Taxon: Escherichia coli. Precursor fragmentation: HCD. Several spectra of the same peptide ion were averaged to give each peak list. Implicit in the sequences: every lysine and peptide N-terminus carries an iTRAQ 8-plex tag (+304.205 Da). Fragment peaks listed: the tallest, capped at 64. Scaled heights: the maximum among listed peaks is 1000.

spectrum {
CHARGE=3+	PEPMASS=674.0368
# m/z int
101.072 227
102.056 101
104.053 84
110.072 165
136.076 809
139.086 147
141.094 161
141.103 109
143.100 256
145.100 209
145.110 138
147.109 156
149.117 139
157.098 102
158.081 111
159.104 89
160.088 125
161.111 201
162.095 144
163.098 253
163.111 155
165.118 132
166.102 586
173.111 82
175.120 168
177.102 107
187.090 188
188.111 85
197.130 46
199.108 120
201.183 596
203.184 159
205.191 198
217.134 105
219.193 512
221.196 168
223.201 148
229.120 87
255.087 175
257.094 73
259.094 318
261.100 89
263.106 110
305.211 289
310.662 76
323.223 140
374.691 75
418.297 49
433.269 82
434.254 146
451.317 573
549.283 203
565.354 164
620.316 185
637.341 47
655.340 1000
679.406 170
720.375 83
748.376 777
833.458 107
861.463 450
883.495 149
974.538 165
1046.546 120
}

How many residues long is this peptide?
A total of 12 residues.

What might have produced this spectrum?
EDAQLLYGFNNK
Est. probability: 99%
Runners-up: n/a

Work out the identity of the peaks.
y1 = 451.32, y2 = 565.35, y3 = 679.41, y5 = 883.50, y6 = 1046.55, b1 = 434.25, b2 = 549.28, b3 = 620.32, b4 = 748.38, b5 = 861.46, b6 = 974.54, a4 = 720.38, a5 = 833.46, imm Q = 101.07, imm E = 102.06, imm Y = 136.08, whole tag = 305.21